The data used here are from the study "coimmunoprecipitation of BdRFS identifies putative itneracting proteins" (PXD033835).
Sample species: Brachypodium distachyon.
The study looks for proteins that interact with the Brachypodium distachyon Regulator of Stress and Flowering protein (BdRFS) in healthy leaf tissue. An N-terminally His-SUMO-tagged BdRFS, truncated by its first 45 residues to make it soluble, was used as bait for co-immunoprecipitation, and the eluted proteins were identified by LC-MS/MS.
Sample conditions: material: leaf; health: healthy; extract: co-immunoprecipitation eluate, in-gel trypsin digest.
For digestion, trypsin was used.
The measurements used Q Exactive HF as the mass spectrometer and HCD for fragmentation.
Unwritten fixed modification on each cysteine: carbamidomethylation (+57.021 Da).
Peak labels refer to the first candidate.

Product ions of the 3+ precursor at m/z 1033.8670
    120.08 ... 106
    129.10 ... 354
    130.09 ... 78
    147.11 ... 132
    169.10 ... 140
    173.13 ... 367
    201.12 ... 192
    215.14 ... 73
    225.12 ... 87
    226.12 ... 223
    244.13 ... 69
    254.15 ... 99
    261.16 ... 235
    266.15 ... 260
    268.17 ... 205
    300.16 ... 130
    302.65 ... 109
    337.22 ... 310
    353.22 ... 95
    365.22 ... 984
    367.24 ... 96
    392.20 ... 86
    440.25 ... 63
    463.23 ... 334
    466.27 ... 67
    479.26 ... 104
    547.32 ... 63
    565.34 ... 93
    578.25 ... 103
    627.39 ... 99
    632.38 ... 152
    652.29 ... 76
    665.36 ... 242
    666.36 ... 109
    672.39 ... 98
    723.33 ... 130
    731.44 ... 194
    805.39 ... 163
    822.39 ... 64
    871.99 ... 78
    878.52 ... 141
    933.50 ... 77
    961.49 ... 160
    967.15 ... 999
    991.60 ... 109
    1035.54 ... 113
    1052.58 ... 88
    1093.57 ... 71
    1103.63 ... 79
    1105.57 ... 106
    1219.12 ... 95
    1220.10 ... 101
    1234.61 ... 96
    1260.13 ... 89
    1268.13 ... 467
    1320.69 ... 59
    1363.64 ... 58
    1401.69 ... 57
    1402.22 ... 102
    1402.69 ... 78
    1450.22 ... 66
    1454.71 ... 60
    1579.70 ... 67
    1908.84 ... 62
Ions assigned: 147.11 (y(1)); 261.16 (y(2)); 392.20 (y(3)); 463.23 (y(4)); 578.25 (y(5)); 805.39 (y(7)); 1105.57 (y(10)); 1234.61 (y(11)); 1363.64 (y(12)); 1579.70 (y(14)); 1908.84 (y(18)); 1268.13 (y(24) 2+); 1401.69 (y(27) 2+); 1450.22 (y(28) 2+); 967.15 (y(28) 3+); 201.12 (b(2)); 466.27 (b(5)); 565.34 (b(6)); 129.10 (y(1)-H2O); 130.09 (y(1)-NH3); 244.13 (y(2)-NH3); 547.32 (b(6)-H2O); 173.13 (a(2)); 254.15 (int. VPG); 266.15 (int. PPA); 268.17 (int. PAV); 300.16 (int. LDA); 365.22 (int. VPPA); 367.24 (int. VPGI); 120.08 (immonium F)
Possible peptides:
#1 TVPPAVPGIVFLSGGQSEEEATKNLDAMNK (prob. 0.99)
Elemental formula: C135H219N35O46S
Mass error: +6.4 ppm
Matched intensity: 62%
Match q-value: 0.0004
Observed mass: 3098.579 Da
Residues whose order the peaks leave open: T1-V2, P4-A5, P7-L12, S13-Q16, S17-E18, A21-K23, N24-L25